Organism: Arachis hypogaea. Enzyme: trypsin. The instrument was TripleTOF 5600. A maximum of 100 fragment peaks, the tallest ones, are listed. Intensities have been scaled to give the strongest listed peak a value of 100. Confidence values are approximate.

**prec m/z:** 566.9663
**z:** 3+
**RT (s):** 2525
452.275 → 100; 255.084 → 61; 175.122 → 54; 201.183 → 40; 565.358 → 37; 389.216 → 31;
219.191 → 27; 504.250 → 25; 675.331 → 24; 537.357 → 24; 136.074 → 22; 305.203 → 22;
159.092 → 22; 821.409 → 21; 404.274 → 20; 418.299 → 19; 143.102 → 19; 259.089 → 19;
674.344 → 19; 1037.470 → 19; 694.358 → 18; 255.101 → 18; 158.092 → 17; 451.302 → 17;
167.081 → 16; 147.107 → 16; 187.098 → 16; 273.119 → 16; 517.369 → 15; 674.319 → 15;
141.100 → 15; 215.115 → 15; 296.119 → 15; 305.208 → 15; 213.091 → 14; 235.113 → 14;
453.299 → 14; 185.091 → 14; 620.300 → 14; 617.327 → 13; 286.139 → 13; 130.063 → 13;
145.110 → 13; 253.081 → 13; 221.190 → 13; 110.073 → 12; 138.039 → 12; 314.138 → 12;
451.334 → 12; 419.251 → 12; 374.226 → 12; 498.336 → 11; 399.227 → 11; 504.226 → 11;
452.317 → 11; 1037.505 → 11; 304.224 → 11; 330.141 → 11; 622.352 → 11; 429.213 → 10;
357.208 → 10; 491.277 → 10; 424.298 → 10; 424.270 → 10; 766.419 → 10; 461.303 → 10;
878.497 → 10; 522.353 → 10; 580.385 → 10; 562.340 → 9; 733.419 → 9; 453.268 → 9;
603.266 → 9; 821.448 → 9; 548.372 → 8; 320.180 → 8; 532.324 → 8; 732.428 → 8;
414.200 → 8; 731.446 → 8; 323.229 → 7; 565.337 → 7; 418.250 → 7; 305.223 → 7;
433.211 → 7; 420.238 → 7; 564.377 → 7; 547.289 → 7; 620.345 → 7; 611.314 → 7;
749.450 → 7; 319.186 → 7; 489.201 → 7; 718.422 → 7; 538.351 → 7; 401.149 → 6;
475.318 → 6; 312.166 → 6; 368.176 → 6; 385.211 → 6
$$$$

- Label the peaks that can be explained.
  y1+ +R: 175.122
y3+ +VD: 389.216
y4+ +D: 504.250
y5+ +L: 617.327
y6+ +G: 674.344
y7+ +F: 821.409
y9+ +SE: 1037.505
b1+ +(itraq8)-F: 452.275
b2+ +L: 565.358
b4+ +PS: 749.450
b5+ +E: 878.497
y1-NH3+: 158.092
y2-NH3+: 273.119
b4-H2O+: 731.446
internal GLD: 286.139
internal PSE: 314.138
internal GLDV: 385.211
internal FGLD: 433.211

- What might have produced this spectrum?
  (itraq8)-FLPSEFGLDVDR (99%)